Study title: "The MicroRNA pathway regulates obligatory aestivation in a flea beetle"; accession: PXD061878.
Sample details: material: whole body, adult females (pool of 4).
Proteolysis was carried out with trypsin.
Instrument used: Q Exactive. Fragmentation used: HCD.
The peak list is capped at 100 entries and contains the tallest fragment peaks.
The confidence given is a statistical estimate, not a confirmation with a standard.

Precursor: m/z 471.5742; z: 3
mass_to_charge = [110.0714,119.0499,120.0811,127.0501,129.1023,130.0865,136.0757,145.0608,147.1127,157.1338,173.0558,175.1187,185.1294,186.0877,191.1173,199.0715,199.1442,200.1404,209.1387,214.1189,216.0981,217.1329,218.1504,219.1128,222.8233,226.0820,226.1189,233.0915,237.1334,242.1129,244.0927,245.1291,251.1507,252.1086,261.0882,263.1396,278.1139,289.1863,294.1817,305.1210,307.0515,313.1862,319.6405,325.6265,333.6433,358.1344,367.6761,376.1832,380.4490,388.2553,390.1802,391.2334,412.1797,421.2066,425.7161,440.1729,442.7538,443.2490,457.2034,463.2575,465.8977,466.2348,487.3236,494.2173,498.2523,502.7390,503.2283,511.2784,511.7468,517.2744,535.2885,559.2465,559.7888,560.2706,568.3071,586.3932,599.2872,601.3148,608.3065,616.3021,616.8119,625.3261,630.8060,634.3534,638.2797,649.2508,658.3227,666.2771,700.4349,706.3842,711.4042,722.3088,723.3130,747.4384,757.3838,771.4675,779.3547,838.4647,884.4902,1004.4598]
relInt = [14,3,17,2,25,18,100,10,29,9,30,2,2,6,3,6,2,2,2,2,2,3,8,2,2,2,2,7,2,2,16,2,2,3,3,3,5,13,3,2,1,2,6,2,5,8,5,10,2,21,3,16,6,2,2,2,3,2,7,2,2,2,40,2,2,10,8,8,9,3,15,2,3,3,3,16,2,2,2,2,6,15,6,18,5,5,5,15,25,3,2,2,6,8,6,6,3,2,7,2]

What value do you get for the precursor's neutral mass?
Neutral mass = 3 × (m/z − 1.00728) = 1411.701 Da.

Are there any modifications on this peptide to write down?
No, nothing to report.

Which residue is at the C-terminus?
K (lysine).

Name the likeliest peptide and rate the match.
YNNHHIVGSPFK - very high, 99%

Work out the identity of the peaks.
imm. H at 110.0714, imm. F at 120.0811, int GS-H2O at 127.0501, y1-H2O at 129.1023, y1-NH3 at 130.0865, imm. Y at 136.0757, int GS at 145.0608, y1 at 147.1127, int PF-CO at 217.1329, int GSP at 242.1129, int PF at 245.1291, int HI at 251.1507, int NH at 252.1086, b2-NH3 at 261.0882, b2 at 278.1139, y2 at 294.1817, b5++ at 333.6433, b6++ at 390.1802, y3 at 391.2334, y8++ at 442.7538, precursor-NH3+++ at 465.8977, precursor-NH3+++ isotope at 466.2348, b9-H2O++ at 502.7390, b9-NH3++ at 503.2283, y9++ at 511.2784, b9++ at 511.7468, y5-H2O at 517.2744, y5 at 535.2885, y10-NH3++ at 559.7888, b10++ at 560.2706, y10++ at 568.3071, y11-NH3++ at 616.8119, y11++ at 625.3261, y6 at 634.3534, a5 at 638.2797, b5-NH3 at 649.2508, b5 at 666.2771, y7 at 747.4384, b6 at 779.3547, y8 at 884.4902, b9-H2O at 1004.4598
Apparently also in the isolation window: DGANVVVAAK/2 at m/z 472.26, with b2 at 173.0558, y2 at 218.1504, b3 at 244.0927, y3 at 289.1863, b4 at 358.1344, y4 at 388.2553, b5 at 457.2034, y5 at 487.3236, y6 at 586.3932, y7 at 700.4349, y8 at 771.4675